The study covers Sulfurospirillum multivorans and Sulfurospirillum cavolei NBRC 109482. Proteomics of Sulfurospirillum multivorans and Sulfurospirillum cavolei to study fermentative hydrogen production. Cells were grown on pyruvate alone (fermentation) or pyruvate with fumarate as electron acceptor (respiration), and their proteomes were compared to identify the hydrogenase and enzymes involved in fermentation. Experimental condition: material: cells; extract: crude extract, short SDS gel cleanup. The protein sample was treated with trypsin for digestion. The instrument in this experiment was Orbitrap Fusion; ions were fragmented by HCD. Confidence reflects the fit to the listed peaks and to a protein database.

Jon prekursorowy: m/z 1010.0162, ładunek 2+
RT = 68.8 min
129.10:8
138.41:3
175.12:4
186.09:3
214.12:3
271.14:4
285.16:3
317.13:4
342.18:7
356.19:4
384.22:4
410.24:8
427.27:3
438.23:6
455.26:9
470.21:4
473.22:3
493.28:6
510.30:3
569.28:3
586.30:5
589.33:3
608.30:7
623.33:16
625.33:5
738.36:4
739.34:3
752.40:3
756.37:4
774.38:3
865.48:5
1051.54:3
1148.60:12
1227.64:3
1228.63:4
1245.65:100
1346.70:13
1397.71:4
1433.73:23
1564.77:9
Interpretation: LGVNAMSTPPGELYTALER
Probability correct: 99%
Modifications: none
Elemental formula: C88H143N23O29S
Precursor error: +1.8 ppm
Intensity explained: 81%
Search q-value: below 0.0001
Taxon: Sulfurospirillum multivorans
Precursor neutral mass: 2018.018 Da
Order not fixed by the main ion series: L1-N4, G11-E12, T15-E18
Ion assignments:
129.10:8 unassigned
138.41:3 unassigned
175.12:4 y1
186.09:3 int(NA)
214.12:3 int(VN)
271.14:4 int(GVN)
285.16:3 int(VNA)
317.13:4 int(NAM)
342.18:7 int(GVNA)
356.19:4 unassigned
384.22:4 b4
410.24:8 unassigned
427.27:3 a5
438.23:6 b5-NH3
455.26:9 b5
470.21:4 unassigned
473.22:3 unassigned
493.28:6 unassigned
510.30:3 unassigned
569.28:3 b6-NH3
586.30:5 b6
589.33:3 y5
608.30:7 unassigned
623.33:16 y11^2
625.33:5 unassigned
738.36:4 unassigned
739.34:3 unassigned
752.40:3 y6
756.37:4 b8-H2O
774.38:3 b8
865.48:5 y7
1051.54:3 y9
1148.60:12 y10
1227.64:3 y11-H2O
1228.63:4 y11-NH3
1245.65:100 y11
1346.70:13 y12
1397.71:4 unassigned
1433.73:23 y13
1564.77:9 y14